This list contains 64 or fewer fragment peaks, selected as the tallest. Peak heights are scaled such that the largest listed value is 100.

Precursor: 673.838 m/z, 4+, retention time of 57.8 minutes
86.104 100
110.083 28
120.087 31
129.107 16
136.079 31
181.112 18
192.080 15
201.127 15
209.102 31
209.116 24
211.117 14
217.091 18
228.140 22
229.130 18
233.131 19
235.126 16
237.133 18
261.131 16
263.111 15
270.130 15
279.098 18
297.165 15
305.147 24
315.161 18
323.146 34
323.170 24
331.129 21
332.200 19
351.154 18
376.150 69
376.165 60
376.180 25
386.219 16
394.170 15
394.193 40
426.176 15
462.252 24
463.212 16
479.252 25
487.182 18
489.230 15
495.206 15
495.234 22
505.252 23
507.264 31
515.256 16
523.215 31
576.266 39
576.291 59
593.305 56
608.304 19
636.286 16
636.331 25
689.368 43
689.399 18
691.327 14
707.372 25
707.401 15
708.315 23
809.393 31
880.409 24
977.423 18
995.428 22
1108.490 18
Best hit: AHNALSLIEPYDFIIDATDNFNAK, probability 90%
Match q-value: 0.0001 | Observed mass: 2691.323 Da | Order not shown by the fragments: A1-H2, A4-L5, S6-L7, I8-I15, F21-K24
Marked peaks:
* 181.112 = a2
* 201.127 = y2-NH3
* 209.102 = b2
* 315.161 = y3-NH3
* 323.146 = b3
* 376.150 = internal PYD
* 376.180 = b4-H2O
* 479.252 = y4
* 507.264 = b5
* 523.215 = internal PYDF
* 576.266 = y5-NH3
* 576.291 = b6-H2O
* 593.305 = y5
* 689.368 = b7-H2O
* 707.372 = b7
* 708.315 = y6
* 809.393 = y7
* 880.409 = y8
* 977.423 = y9-H2O
* 995.428 = y9

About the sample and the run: Sample details: organism: Helicobacter pylori. Digestion of the proteins employed trypsin.